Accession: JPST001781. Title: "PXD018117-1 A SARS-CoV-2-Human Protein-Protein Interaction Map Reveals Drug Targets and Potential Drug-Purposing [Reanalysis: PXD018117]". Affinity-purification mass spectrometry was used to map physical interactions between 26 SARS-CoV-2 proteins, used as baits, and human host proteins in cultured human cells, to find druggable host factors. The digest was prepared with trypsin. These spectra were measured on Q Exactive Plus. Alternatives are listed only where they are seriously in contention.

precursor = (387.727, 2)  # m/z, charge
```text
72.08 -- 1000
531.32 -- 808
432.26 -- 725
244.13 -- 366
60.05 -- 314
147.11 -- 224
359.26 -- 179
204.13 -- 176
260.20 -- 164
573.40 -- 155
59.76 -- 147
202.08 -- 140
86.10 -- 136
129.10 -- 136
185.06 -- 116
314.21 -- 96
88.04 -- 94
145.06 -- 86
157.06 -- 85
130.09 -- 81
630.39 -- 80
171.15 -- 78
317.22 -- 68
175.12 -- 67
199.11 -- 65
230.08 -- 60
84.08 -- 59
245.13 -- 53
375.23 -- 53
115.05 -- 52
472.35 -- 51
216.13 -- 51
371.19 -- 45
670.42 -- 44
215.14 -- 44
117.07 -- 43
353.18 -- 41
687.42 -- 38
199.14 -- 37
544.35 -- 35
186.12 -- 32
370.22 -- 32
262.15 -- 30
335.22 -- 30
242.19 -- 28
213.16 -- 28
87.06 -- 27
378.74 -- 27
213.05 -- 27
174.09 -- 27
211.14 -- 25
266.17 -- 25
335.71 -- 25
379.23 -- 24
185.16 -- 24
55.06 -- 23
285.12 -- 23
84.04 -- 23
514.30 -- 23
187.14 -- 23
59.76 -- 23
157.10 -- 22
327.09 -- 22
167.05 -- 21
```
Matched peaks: 60.05 (a1); 72.08 (immonium V); 86.10 (immonium L/I); 117.07 (a2); 129.10 (internal GV-CO); 145.06 (b2); 157.10 (internal GV); 171.15 (internal VV-CO); 175.12 (y1); 199.14 (internal VV); 216.13 (a3); 244.13 (b3); 245.13 (y2-NH3); 262.15 (y2); 266.17 (y5 2+); 375.23 (y3); 432.26 (y4); 514.30 (y5-NH3); 531.32 (y5); 630.39 (y6); 687.42 (y7)
ID: SGVVGLSR, probability 99%
Modifications: none; Monoisotopic mass: 773.4396 Da; Bonds covered: 7 of 7; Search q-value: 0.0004